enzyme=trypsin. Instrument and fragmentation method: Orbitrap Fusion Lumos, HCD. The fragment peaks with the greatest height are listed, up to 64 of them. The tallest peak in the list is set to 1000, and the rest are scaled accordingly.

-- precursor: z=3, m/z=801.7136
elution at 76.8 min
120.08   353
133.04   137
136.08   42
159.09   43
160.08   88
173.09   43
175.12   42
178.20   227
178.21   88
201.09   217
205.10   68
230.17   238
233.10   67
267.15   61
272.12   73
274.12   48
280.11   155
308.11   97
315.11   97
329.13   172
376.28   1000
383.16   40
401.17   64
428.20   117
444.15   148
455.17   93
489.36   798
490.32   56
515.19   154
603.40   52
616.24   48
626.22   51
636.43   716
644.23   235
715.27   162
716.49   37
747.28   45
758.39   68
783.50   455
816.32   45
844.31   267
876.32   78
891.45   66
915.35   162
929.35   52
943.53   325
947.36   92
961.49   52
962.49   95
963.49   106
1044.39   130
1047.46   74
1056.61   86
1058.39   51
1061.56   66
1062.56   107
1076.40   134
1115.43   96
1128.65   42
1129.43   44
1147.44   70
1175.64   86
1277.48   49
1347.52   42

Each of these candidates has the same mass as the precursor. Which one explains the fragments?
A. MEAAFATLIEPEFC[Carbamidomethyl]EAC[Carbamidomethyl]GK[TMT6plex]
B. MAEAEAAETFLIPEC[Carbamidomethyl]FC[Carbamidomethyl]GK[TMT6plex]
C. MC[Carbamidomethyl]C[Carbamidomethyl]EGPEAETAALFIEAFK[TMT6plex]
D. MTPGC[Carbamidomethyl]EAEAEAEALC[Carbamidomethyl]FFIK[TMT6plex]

Answer: D, MTPGC[Carbamidomethyl]EAEAEAEALC[Carbamidomethyl]FFIK[TMT6plex]. Matches among the b and y ions: 1 for A, 1 for B, 1 for C and 13 for D.

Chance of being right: 99%
Explained peaks:
* 120.08 = imm(F)
* 133.04 = imm(C(cam))
* 173.09 = int. EA-28
* 201.09 = int. EA
* 205.10 = a2
* 230.17 = intact tag
* 233.10 = b2
* 272.12 = int. AEA
* 274.12 = int. LC[Carbamidomethyl]
* 280.11 = int. C[Carbamidomethyl]F-28
* 308.11 = int. C[Carbamidomethyl]F
* 315.11 = int. PGC[Carbamidomethyl]
* 376.28 = y1
* 401.17 = int. EAEA
* 444.15 = int. PGC[Carbamidomethyl]E
* 455.17 = int. C[Carbamidomethyl]FF
* 489.36 = y2
* 515.19 = int. PGC[Carbamidomethyl]EA
* 636.43 = y3
* 644.23 = int. PGC[Carbamidomethyl]EAE
* 747.28 = b7
* 783.50 = y4
* 876.32 = b8
* 929.35 = b9-18
* 943.53 = y5
* 947.36 = b9
* 1056.61 = y6
* 1058.39 = b10-18
* 1076.40 = b10
* 1129.43 = b11-18
* 1147.44 = b11
* 1347.52 = b13